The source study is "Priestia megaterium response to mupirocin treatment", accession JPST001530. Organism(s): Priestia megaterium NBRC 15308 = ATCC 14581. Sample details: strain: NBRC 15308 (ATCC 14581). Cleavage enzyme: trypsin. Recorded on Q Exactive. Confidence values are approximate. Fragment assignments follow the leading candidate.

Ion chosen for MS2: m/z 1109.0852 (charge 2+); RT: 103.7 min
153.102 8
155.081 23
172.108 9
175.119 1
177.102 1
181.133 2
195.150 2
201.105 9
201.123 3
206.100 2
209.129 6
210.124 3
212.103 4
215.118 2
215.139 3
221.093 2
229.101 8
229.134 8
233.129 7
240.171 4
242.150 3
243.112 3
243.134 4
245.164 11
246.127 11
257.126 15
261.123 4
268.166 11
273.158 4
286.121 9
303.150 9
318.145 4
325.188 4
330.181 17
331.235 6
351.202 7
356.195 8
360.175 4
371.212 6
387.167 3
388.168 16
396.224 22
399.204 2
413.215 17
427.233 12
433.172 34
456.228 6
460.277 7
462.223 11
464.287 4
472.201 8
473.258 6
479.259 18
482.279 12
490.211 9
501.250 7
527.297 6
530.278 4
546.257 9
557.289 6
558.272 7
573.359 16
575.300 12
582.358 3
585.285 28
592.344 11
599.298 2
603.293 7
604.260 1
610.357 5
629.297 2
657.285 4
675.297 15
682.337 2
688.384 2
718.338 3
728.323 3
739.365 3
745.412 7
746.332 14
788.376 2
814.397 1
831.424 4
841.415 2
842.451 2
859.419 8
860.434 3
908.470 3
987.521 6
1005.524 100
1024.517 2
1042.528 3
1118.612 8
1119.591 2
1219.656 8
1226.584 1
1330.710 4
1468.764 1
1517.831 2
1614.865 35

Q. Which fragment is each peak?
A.
m/z 331.235: y3 +ALK
m/z 460.277: y4 +E
m/z 573.359: y5 +L
m/z 688.384: y6 +D
m/z 745.412: y7 +G
m/z 908.470: y8 +Y
m/z 1005.524: y9 +P
m/z 1118.612: y10 +I
m/z 1219.656: y11 +T
m/z 1517.831: y14 +GLQ
m/z 1614.865: y15 +P
m/z 490.211: b5
m/z 603.293: b6 +L
m/z 987.521: y9-H2O
m/z 1330.710: y12-NH3
m/z 472.201: b5-H2O
m/z 585.285: b6-H2O
m/z 682.337: b7-H2O
m/z 739.365: b8-H2O
m/z 177.102: a2
m/z 575.300: a6
m/z 268.166: int. LPG
m/z 286.121: int. GPM
m/z 318.145: int. PYG
m/z 396.224: int. PGLQ
m/z 399.204: int. GPML
m/z 433.172: int. PYGD
m/z 546.257: int. PYGDL
m/z 610.357: int. PGLQTI
m/z 675.297: int. PYGDLE

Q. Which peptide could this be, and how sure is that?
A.
1. GFGPMLPGLQTIPYGDLEALK [99%]

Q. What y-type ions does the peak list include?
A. y3, y4, y5, y6, y7, y8, y9, y10, y11, y14 and y15.